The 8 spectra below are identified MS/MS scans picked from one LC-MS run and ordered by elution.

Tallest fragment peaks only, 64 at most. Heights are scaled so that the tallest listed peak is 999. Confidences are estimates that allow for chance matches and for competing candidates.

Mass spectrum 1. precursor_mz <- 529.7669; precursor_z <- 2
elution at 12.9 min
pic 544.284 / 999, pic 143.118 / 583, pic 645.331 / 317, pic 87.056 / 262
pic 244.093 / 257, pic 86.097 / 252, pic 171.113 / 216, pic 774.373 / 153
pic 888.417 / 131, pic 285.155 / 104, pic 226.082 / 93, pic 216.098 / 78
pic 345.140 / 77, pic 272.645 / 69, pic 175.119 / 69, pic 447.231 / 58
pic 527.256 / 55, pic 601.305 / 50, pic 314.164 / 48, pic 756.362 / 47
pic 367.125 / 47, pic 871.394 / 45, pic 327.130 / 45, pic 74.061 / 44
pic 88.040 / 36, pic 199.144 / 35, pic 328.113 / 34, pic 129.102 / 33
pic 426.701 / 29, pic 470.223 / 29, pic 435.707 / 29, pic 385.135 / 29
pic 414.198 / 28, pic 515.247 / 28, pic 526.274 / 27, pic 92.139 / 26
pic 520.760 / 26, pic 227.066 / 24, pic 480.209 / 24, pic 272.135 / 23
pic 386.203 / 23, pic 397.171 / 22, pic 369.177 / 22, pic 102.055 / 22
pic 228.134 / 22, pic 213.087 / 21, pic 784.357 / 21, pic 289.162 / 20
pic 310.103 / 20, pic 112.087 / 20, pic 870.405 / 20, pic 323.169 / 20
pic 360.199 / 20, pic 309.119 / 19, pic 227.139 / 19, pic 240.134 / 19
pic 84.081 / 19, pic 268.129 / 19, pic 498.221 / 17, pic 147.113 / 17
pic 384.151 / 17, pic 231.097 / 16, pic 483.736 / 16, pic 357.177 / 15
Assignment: GLNETPSANR
Estimated probability: 99%
Modifications: none | Bond coverage: 8 of 9 | From protein: Small GTP-binding protein (Cthe_0042, A3DBF4) | Protein's organism: Acetivibrio thermocellus | Precursor neutral mass: 1057.519 Da
Fragment assignments: 544.28 is y_5; 143.12 is a_2; 645.33 is y_6; 87.06 is imm. N; 244.09 is internal NE; 86.10 is imm. L/I; 171.11 is b_2; 774.37 is y_7; 888.42 is y_8; 285.16 is b_3; 226.08 is internal NE-H2O; 216.10 is internal NE-CO; 345.14 is internal NET; 272.65 is y_5^2+; 175.12 is y_1; 447.23 is y_4; 527.26 is y_5-NH3; 314.16 is y_6-H2O^2+; 756.36 is y_7-H2O; 871.39 is y_8-NH3; 327.13 is internal NET-H2O; 74.06 is imm. T; 435.71 is y_8-H2O^2+; 414.20 is b_4; 515.25 is b_5; 526.27 is y_5-H2O; 520.76 is precursor-H2O^2+; 272.14 is y_2-NH3; 386.20 is a_4; 397.17 is b_4-NH3; 102.06 is imm. E; 228.13 is internal LN; 213.09 is internal ET-H2O; 289.16 is y_2; 112.09 is imm. R-NH3; 870.41 is y_8-H2O; 323.17 is y_6^2+; 360.20 is y_3; 268.13 is b_3-NH3; 498.22 is b_5-NH3; 231.10 is internal ET; 357.18 is internal LNE

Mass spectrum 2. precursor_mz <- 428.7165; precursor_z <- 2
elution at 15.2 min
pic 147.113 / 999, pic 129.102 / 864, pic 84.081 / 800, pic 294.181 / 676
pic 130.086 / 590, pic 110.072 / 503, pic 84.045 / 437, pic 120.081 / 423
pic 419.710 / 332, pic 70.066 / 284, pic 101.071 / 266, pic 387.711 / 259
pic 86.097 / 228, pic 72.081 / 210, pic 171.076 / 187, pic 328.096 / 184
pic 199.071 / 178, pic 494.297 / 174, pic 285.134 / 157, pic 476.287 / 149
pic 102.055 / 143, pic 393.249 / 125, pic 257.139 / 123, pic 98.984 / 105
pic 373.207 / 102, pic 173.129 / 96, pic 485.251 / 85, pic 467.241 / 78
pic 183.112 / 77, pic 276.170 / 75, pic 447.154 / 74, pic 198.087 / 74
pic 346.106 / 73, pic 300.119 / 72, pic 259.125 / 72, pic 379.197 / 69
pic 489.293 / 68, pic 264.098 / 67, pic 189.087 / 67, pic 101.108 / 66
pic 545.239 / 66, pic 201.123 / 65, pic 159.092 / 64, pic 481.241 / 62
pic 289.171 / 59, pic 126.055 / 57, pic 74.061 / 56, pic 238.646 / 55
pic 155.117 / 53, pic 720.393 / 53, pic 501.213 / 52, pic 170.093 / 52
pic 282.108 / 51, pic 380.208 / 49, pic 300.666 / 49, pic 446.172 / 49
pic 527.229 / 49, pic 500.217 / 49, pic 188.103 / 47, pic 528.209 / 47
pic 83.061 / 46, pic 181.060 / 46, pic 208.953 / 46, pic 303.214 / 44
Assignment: QSM[Oxidation]TVFK
Estimated probability: 99%
Modifications: oxidation on M3 | Bond coverage: 4 of 6 | From protein: Periplasmic sugar-binding protein (rbsB, B5Y8T2) | Protein's organism: Coprothermobacter proteolyticus | Precursor neutral mass: 855.418 Da
Fragment assignments: 147.11 is y_1; 129.10 is y_1-H2O; 84.08 is imm. K-NH3; 294.18 is y_2; 130.09 is y_1-NH3; 84.05 is imm. Q-NH3; 120.08 is imm. F; 419.71 is precursor-H2O^2+; 101.07 is a_1; 72.08 is imm. V; 199.07 is b_2-NH3; 494.30 is y_4; 476.29 is y_4-H2O; 393.25 is y_3; 173.13 is internal TV-CO; 183.11 is internal TV-H2O; 276.17 is y_2-H2O; 447.15 is b_4-NH3; 198.09 is b_2-H2O; 346.11 is b_3-NH3; 101.11 is imm. K; 545.24 is b_5-H2O; 201.12 is internal TV; 74.06 is imm. T; 238.65 is y_4-H2O^2+; 446.17 is b_4-H2O; 188.10 is a_2

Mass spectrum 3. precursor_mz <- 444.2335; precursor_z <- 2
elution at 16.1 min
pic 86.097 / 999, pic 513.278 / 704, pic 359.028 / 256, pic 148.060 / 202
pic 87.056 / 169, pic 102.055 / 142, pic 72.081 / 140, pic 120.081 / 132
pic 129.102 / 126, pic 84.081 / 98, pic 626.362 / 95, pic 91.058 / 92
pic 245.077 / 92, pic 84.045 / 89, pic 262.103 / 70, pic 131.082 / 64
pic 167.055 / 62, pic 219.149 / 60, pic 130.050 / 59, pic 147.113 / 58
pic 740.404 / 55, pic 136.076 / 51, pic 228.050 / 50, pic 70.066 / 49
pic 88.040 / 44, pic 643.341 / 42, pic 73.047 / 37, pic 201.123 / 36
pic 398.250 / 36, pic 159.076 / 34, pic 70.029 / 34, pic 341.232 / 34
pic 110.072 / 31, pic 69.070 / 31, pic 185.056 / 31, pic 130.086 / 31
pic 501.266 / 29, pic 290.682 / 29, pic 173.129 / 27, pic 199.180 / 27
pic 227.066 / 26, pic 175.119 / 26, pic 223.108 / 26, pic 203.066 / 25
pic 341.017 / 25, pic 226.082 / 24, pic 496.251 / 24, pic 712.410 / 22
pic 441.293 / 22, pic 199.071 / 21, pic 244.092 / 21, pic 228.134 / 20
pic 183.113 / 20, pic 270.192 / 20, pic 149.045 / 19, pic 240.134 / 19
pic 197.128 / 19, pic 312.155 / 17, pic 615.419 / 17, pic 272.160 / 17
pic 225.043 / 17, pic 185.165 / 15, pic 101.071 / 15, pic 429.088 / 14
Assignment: RLAGDLNE
Estimated probability: 99%
Modifications: none | Bond coverage: 6 of 7 | From protein: Coenzyme F420H(2) oxidase (fpaA, O27404) | Protein's organism: Methanothermobacter thermautotrophicus | Precursor neutral mass: 886.452 Da
Fragment assignments: 86.10 is imm. L/I; 513.28 is b_5; 148.06 is y_1; 87.06 is imm. N; 102.06 is imm. E; 626.36 is b_6; 245.08 is y_2-NH3; 84.05 is imm. E-H2O; 262.10 is y_2; 130.05 is y_1-H2O; 740.40 is b_7; 88.04 is imm. D; 398.25 is b_4; 341.23 is b_3; 496.25 is b_5-NH3; 712.41 is a_7; 244.09 is y_2-H2O; 228.13 is internal LN; 270.19 is b_2

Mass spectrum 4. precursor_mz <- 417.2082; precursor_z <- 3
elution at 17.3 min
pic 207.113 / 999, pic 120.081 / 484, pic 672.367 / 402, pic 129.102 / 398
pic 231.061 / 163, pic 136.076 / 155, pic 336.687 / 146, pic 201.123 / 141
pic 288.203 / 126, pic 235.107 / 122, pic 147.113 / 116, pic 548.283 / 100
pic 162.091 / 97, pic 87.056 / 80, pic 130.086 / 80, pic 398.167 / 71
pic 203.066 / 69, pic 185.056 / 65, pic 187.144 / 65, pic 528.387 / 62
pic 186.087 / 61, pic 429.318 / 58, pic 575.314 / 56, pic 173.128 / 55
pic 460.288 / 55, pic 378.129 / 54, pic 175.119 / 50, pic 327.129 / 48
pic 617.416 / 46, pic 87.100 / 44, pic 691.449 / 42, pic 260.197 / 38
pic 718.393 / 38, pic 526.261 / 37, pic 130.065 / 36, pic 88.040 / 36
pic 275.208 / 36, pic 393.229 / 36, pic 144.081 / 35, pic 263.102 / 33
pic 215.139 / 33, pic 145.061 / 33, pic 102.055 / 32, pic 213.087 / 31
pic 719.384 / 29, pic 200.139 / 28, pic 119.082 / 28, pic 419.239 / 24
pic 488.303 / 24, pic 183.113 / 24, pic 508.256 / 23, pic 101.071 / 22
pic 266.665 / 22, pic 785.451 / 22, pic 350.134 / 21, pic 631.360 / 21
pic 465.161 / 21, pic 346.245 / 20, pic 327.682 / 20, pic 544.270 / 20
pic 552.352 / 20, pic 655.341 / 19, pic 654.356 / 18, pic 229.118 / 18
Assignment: SFDDLPDNAKK
Estimated probability: 99%
Modifications: none | Bond coverage: 9 of 10 | From protein: Adenylosuccinate synthetase (purA, A3DK09) | Protein's organism: Acetivibrio thermocellus | Precursor neutral mass: 1248.603 Da
Fragment assignments: 207.11 is a_2; 120.08 is imm. F; 672.37 is y_6; 129.10 is y_1-H2O; 231.06 is internal DD; 336.69 is y_6^2+; 201.12 is internal DL-CO; 235.11 is b_2; 147.11 is y_1; 87.06 is imm. N; 130.09 is y_1-NH3; 398.17 is internal PDNA; 203.07 is internal DD-CO; 186.09 is internal NA; 575.31 is y_5; 460.29 is y_4; 378.13 is internal FDD; 327.13 is internal PDN; 526.26 is internal PDNAK; 88.04 is imm. D; 275.21 is y_2; 393.23 is y_7^2+; 263.10 is internal FD; 213.09 is internal PD; 200.14 is internal AK; 508.26 is y_9^2+; 785.45 is y_7; 350.13 is b_3; 465.16 is b_4; 346.25 is y_3; 327.68 is y_6-H2O^2+; 655.34 is y_6-NH3; 654.36 is y_6-H2O; 229.12 is internal DL

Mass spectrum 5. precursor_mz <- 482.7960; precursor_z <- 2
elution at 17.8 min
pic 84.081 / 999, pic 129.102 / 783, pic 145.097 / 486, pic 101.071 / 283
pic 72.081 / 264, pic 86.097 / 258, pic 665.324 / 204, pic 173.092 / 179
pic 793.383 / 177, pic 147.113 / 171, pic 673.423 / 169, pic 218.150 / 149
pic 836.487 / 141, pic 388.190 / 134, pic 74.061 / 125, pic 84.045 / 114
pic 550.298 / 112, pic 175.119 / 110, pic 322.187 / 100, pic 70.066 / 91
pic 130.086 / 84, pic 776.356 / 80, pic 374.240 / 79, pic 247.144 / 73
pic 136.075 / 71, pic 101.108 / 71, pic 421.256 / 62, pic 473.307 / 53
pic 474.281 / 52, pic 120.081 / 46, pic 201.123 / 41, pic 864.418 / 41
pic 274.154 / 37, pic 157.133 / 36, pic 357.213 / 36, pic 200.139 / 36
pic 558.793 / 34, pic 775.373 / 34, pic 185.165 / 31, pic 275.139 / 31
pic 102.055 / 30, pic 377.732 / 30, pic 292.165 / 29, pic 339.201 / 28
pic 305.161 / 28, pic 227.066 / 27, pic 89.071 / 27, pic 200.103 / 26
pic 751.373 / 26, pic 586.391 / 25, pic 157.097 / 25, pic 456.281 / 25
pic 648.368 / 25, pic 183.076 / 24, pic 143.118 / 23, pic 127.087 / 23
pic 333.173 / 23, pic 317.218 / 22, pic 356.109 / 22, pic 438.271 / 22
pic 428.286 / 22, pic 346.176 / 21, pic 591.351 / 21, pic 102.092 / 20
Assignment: KYSLVGVAK
Estimated probability: 99%
Modifications: none | Bond coverage: 8 of 8 | From protein: Phosphoglycerate kinase (pgk, B5Y8I0) | Protein's organism: Coprothermobacter proteolyticus | Precursor neutral mass: 963.577 Da
Fragment assignments: 84.08 is imm. K-NH3; 129.10 is y_1-H2O; 72.08 is imm. V; 86.10 is imm. L/I; 147.11 is y_1; 673.42 is y_7; 218.15 is y_2; 836.49 is y_8; 130.09 is y_1-NH3; 374.24 is y_4; 136.08 is imm. Y; 101.11 is a_1; 473.31 is y_5; 474.28 is precursor-NH3^2+; 201.12 is y_2-NH3; 274.15 is b_2-H2O; 357.21 is y_4-NH3; 200.14 is y_2-H2O; 275.14 is b_2-NH3; 292.17 is b_2; 586.39 is y_6; 456.28 is y_5-NH3; 648.37 is b_6; 317.22 is y_3; 591.35 is b_5
Likely co-fragmented peptide: TAQDEVFR [z=2] - 173.09 is b_2; 175.12 is y_1; 322.19 is y_2; 421.26 is y_3; 550.30 is y_4; 665.32 is y_5; 793.38 is y_6; 864.42 is y_7

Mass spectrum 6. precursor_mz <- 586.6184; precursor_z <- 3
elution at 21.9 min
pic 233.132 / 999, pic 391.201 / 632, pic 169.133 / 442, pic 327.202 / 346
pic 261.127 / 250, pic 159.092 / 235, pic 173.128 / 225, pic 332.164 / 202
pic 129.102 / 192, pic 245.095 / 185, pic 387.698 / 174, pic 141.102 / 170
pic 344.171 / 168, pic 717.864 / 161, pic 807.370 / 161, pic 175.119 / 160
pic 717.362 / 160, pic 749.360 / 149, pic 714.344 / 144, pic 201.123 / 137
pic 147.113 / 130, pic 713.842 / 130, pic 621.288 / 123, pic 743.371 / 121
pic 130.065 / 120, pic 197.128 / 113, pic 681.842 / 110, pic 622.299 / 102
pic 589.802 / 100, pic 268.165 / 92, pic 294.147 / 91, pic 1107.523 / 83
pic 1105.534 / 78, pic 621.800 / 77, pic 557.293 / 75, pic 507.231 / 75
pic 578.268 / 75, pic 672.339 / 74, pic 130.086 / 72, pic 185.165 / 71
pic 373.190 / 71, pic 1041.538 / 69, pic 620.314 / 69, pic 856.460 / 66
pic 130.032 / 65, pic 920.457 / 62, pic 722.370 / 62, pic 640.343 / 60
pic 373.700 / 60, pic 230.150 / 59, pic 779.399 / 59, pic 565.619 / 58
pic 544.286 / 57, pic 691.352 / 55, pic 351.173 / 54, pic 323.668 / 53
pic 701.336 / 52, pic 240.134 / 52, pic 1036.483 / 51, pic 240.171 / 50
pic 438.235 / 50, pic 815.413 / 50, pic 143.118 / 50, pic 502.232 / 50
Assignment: M[Oxidation]IAPSHGQIWTEPM[Oxidation]K
Estimated probability: 99%
Modifications: oxidation on M1 and oxidation on M14 | Bond coverage: 10 of 14 | From protein: Coenzyme F420H(2) oxidase (fpaA, O27404) | Protein's organism: Methanothermobacter thermautotrophicus | Precursor neutral mass: 1756.833 Da
Fragment assignments: 233.13 is a_2; 391.20 is y_3; 327.20 is y_3-CH4SO; 261.13 is b_2; 159.09 is imm. W; 332.16 is b_3; 129.10 is y_1-H2O; 245.10 is internal PM[Oxidation]; 717.86 is y_13-CH4SO^2+ isotope; 807.37 is y_6; 717.36 is y_13-CH4SO^2+; 749.36 is y_13^2+; 714.34 is y_12^2+ isotope; 147.11 is y_1; 713.84 is y_12^2+; 621.29 is y_5; 743.37 is y_6-CH4SO; 197.13 is b_2-CH4SO; 681.84 is y_12-CH4SO^2+; 622.30 is y_10^2+ isotope; 589.80 is y_10-CH4SO^2+; 268.17 is b_3-CH4SO; 294.15 is y_2; 1105.53 is y_9; 621.80 is y_10^2+; 557.29 is y_5-CH4SO; 507.23 is internal PSHGQ; 130.09 is y_1-NH3; 373.19 is y_3-H2O; 1041.54 is y_9-CH4SO; 620.31 is internal PSHGQI; 856.46 is y_7-CH4SO; 920.46 is y_7; 230.15 is y_2-CH4SO; 502.23 is y_4-H2O

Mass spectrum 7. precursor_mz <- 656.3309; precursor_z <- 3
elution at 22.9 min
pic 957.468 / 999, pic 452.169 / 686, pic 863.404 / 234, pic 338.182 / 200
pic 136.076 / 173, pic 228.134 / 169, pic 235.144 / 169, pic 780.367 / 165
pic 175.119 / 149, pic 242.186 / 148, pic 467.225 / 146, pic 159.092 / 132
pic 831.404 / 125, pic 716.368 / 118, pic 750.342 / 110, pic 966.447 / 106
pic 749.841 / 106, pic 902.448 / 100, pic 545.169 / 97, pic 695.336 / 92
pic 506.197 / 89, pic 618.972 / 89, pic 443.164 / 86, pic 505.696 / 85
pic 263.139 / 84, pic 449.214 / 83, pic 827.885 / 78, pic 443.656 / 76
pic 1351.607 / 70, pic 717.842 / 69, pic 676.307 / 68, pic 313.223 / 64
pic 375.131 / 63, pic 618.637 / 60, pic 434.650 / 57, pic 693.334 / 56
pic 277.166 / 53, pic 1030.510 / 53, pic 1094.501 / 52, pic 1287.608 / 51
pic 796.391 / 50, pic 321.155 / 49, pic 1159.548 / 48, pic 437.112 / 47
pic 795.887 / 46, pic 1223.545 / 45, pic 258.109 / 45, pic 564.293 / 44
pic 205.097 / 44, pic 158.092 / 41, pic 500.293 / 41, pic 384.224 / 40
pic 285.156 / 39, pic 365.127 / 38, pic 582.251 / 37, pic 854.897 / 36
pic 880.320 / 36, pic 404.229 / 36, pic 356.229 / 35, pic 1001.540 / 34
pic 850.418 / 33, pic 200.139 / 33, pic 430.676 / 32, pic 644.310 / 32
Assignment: LKAGVFGAEQWSENM[Oxidation]RK
Estimated probability: 99%
Modifications: oxidation on M15 | Bond coverage: 11 of 16 | From protein: Phenylacetate-coenzyme A ligase (Cthe_0615, A3DD21) | Protein's organism: Acetivibrio thermocellus | Precursor neutral mass: 1965.971 Da
Fragment assignments: 863.40 is y_15^2+; 228.13 is internal AGV; 780.37 is y_6; 242.19 is b_2; 159.09 is imm. W; 831.40 is y_15-CH4SO^2+; 716.37 is y_6-CH4SO; 750.34 is y_12^2+ isotope; 966.45 is y_7; 749.84 is y_12^2+; 902.45 is y_7-CH4SO; 618.97 is y_16^3+ isotope; 827.89 is y_14^2+; 1351.61 is y_11; 717.84 is y_12-CH4SO^2+; 676.31 is y_11^2+; 313.22 is b_3; 618.64 is y_16^3+; 693.33 is y_5; 1030.51 is y_8-CH4SO; 1094.50 is y_8; 1287.61 is y_11-CH4SO; 796.39 is y_14-CH4SO^2+ isotope; 1159.55 is y_9-CH4SO; 795.89 is y_14-CH4SO^2+; 1223.55 is y_9; 258.11 is internal GAE; 564.29 is y_4; 500.29 is y_4-CH4SO; 854.90 is y_15-NH3^2+; 356.23 is internal KAGV; 1001.54 is b_10; 644.31 is y_11-CH4SO^2+

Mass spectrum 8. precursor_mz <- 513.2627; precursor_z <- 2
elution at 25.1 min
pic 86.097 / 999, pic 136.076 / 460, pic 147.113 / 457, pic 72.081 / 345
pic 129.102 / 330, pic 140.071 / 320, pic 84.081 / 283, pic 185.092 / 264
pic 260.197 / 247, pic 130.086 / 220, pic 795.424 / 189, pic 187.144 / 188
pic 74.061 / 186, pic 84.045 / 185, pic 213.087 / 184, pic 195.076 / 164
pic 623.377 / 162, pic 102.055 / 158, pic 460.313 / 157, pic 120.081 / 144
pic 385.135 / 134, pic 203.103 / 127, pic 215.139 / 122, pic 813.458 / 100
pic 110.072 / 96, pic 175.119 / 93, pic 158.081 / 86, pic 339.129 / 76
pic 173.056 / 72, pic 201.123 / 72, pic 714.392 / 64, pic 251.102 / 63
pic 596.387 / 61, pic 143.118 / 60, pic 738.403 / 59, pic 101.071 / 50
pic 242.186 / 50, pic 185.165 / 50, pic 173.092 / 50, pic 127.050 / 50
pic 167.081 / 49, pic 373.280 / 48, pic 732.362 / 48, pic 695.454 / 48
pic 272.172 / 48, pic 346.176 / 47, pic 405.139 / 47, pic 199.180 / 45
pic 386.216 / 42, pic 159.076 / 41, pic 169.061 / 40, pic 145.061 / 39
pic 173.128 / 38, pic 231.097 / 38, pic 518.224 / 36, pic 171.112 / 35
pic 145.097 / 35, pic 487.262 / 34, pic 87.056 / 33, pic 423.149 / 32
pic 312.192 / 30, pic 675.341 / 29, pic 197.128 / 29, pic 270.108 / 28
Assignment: ETGDYSILK
Estimated probability: 99%
Modifications: none | Bond coverage: 7 of 8 | From protein: Glycosyltransferase 36 (Cthe_0275, A3DC35) | Protein's organism: Acetivibrio thermocellus | Precursor neutral mass: 1024.511 Da
Fragment assignments: 86.10 is imm. L/I; 136.08 is imm. Y; 147.11 is y_1; 129.10 is y_1-H2O; 84.08 is imm. K-NH3; 260.20 is y_2; 130.09 is y_1-NH3; 795.42 is y_7; 74.06 is imm. T; 84.05 is imm. E-H2O; 213.09 is b_2-H2O; 623.38 is y_5; 102.06 is a_1; 460.31 is y_4; 385.14 is b_4-H2O; 203.10 is a_2; 173.06 is internal GD; 201.12 is internal SI; 251.10 is internal YS; 738.40 is y_6; 242.19 is y_2-H2O; 373.28 is y_3; 159.08 is internal TG; 145.06 is internal GD-CO; 173.13 is internal SI-CO; 231.10 is b_2; 423.15 is internal GDYS; 312.19 is y_5^2+; 270.11 is b_3-H2O

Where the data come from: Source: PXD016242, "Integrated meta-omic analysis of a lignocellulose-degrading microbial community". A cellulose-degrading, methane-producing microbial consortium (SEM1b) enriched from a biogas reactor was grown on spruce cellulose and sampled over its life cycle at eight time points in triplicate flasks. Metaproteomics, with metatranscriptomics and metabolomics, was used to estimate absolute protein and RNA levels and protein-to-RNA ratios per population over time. Sample details: organism: SEM1b microbial consortium (Ruminiclostridium thermocellum, Coprothermobacter proteolyticus, Methanothermobacter thermautotrophicus and others); material: cells from culture; medium: spruce cellulose medium; time: 23 h. The digest was prepared with trypsin. Spectra were recorded on Q Exactive using HCD fragmentation.